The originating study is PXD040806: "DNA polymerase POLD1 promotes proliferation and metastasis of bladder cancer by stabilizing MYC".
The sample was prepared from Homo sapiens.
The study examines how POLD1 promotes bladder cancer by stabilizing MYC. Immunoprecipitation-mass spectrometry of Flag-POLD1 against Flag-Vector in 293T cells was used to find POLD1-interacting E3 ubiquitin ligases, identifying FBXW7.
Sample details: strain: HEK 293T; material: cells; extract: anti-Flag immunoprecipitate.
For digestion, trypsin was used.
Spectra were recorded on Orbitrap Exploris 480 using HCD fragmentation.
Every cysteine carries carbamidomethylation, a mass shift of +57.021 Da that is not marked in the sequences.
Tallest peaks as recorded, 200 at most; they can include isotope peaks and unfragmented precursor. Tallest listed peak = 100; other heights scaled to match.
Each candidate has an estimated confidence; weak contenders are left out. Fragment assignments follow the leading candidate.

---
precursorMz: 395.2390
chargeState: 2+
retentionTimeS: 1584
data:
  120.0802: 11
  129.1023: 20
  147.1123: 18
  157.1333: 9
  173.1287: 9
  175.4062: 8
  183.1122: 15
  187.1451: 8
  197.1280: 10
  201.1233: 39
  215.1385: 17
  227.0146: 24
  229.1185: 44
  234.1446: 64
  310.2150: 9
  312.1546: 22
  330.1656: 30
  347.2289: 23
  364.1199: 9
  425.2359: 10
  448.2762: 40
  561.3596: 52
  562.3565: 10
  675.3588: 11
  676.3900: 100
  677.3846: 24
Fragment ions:
147.11	y1 +K
234.14	y2 +S
347.23	y3 +I
561.36	y5 +TI
676.39	y6 +D
229.12	b2 +LD
330.17	b3 +T
129.10	y1-H2O
312.15	b3-H2O
425.24	b4-H2O
201.12	a2
187.15	internal TI-CO
197.13	internal TI-H2O
215.14	internal TI
Sequences that fit:
  LDTIISK - very strong, 98%
Modifications: none | Chemical formula: C35H64N8O12 | Monoisotopic mass: 788.4644 Da | Share of listed intensity explained: 72% | Backbone bonds with an ion: 6 of 6 | Source protein: O(6)-methylguanine-induced apoptosis 2 (STPG1, Q5TH74) | Protein's organism: Homo sapiens